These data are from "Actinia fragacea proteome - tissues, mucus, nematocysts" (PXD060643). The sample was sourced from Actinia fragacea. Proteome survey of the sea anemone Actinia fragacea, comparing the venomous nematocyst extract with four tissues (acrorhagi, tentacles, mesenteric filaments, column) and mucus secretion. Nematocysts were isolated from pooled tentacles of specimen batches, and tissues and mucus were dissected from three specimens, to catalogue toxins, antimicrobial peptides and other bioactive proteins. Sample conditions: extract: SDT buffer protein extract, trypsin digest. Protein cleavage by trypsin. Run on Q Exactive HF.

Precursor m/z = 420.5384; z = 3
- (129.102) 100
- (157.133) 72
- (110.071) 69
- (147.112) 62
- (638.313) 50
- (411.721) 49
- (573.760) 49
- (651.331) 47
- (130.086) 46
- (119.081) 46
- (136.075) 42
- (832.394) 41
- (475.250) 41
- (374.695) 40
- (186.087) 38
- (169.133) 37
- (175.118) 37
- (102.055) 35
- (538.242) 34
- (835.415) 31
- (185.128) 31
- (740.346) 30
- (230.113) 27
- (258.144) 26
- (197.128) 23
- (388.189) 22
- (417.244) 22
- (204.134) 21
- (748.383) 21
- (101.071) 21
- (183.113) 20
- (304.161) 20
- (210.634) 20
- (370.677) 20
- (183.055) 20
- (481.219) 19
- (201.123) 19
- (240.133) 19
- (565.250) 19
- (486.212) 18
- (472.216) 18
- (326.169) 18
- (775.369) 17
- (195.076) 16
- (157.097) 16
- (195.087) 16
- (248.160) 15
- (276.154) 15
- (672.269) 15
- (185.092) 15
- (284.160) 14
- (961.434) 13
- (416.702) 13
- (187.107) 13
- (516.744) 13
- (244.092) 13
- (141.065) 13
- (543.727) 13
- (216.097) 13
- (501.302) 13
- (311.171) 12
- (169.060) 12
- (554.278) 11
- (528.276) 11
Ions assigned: none
ID: no confident match